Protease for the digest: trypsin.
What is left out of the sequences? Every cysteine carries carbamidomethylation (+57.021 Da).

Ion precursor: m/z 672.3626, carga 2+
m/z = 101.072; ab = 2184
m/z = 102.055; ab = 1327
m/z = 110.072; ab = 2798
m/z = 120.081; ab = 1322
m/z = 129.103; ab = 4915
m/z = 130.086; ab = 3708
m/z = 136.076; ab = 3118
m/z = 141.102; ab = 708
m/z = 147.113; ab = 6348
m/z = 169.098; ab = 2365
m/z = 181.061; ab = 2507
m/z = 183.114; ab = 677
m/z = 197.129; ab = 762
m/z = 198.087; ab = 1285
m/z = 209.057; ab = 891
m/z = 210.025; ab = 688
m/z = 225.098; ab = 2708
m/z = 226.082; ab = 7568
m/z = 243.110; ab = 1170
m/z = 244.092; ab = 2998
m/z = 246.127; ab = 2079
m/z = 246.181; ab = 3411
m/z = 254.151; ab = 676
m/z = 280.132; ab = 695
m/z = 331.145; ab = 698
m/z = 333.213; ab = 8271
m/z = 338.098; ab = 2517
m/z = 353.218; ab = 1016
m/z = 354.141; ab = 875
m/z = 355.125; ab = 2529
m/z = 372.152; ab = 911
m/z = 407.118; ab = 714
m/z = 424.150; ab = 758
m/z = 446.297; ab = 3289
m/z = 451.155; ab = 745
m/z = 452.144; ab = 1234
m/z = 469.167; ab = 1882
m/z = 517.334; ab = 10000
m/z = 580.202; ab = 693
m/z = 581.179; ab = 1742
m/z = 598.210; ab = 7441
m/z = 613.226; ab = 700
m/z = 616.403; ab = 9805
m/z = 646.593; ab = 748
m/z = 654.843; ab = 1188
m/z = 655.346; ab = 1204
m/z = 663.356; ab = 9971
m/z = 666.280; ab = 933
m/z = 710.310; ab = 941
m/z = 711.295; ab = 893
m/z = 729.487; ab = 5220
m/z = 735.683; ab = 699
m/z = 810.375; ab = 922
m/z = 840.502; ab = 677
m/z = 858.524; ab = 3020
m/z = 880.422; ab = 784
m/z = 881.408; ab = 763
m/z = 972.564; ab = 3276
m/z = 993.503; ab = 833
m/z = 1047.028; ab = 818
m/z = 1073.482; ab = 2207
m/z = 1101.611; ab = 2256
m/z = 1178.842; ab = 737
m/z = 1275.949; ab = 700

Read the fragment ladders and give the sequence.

A neutral mass of 1342.711 Da follows from the precursor at m/z 672.3626 with charge 2+.

Start at 19.018 (water plus a proton) and follow the y series from the C-terminus:
y1 147.113: +128.095 = K
y2 246.181: +99.068 = V
y3 333.213: +87.032 = S
y4 446.297: +113.084 = L/I
y5 517.334: +71.037 = A
y6 616.403: +99.069 = V
y7 729.487: +113.084 = L/I
y8 858.524: +129.037 = E
y9 972.564: +114.040 = N
y10 1101.611: +129.047 = E
Remainder from the last y ion to MH+: 242.11 = perhaps E + L/I, or N + Q (order unknown)

b ladder from the N-terminus, baseline proton = 1.007:
b2 243.110: +242.103 = perhaps N + Q (order unknown)
b3 372.152: +129.042 = E

Putting the steps together: (242.103 Da)ENELVALSVK. This is not a full sequence. Each L may be isoleucine.

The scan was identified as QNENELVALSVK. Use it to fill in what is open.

Gap 242.103 -> QN (242.102)
Calculated mass 1342.709 Da; observed 1342.711 Da.

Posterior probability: 99%
Fragment annotation: 101.07: a1 | 102.06: immonium E | 129.10: y1-H2O | 130.09: y1-NH3 | 147.11: y1 | 225.10: b2-H2O | 226.08: b2-NH3 | 243.11: b2 | 244.09: int(NE) | 246.18: y2 | 333.21: y3 | 354.14: b3-H2O | 355.13: b3-NH3 | 372.15: b3 | 446.30: y4 | 469.17: b4-NH3 | 517.33: y5 | 598.21: b5-NH3 | 616.40: y6 | 663.36: precursor-H2O(2+) | 710.31: b6-H2O | 711.30: b6-NH3 | 729.49: y7 | 858.52: y8 | 880.42: b8-H2O | 972.56: y9 | 993.50: b9-H2O | 1101.61: y10